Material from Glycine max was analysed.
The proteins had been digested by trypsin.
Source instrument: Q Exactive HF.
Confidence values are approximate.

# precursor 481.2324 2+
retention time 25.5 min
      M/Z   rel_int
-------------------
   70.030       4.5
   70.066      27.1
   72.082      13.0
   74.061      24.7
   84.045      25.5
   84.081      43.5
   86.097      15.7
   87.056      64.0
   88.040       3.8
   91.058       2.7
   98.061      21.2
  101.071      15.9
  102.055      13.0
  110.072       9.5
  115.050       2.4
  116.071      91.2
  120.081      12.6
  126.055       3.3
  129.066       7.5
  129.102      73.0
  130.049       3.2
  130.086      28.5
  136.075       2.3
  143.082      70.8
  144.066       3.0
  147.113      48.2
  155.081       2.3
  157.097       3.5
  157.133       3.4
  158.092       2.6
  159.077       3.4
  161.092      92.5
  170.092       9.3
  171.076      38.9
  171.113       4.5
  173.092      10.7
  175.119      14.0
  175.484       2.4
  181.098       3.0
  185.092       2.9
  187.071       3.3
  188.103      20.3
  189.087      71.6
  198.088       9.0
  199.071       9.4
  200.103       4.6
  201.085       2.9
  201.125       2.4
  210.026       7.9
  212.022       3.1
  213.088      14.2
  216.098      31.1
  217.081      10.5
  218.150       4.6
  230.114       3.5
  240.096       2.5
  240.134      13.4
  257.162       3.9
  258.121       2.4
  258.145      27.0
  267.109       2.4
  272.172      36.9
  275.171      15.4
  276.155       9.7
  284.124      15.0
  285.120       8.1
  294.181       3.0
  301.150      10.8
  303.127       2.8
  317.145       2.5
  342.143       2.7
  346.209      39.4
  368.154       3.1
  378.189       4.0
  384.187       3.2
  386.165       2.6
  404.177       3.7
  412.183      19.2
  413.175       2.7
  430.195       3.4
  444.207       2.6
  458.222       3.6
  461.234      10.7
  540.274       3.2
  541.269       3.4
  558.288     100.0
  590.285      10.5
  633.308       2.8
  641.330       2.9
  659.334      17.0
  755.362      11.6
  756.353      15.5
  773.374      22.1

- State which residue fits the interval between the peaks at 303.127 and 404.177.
  They sit 101.050 apart, and that matches threonine (T) (residue mass 101.048).

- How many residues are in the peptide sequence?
  9 amino acid residues.

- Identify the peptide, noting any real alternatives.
  STNTPDAQK, very strong, 99%

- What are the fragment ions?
  147.113 is y1+, 275.171 is y2+, 346.209 is y3+, 461.234 is y4+, 558.288 is y5+, 659.334 is y6+, 773.374 is y7+, 189.087 is b2+, 303.127 is b3+, 404.177 is b4+, 129.102 is y1-H2O+, 130.086 is y1-NH3+, 257.162 is y2-H2O+, 258.145 is y2-NH3+, 444.207 is y4-NH3+, 540.274 is y5-H2O+, 641.330 is y6-H2O+, 755.362 is y7-H2O+, 756.353 is y7-NH3+, 378.189 is y7-H2O++, 171.076 is b2-H2O+, 285.120 is b3-H2O+, 386.165 is b4-H2O+, 161.092 is a2+, 159.077 is int(DA-CO), 185.092 is int(PD-CO), 187.071 is int(DA), 188.103 is int(TN-CO), 198.088 is int(TN-H2O), 200.103 is int(AQ), 213.088 is int(PD), 216.098 is int(TN), 284.124 is int(PDA), 317.145 is int(TNT), 412.183 is int(PDAQ), 70.066 is imm. P, 74.061 is imm. T, 84.045 is imm. Q-NH3, 84.081 is imm. K-NH3, 87.056 is imm. N, 88.040 is imm. D, 101.071 is imm. Q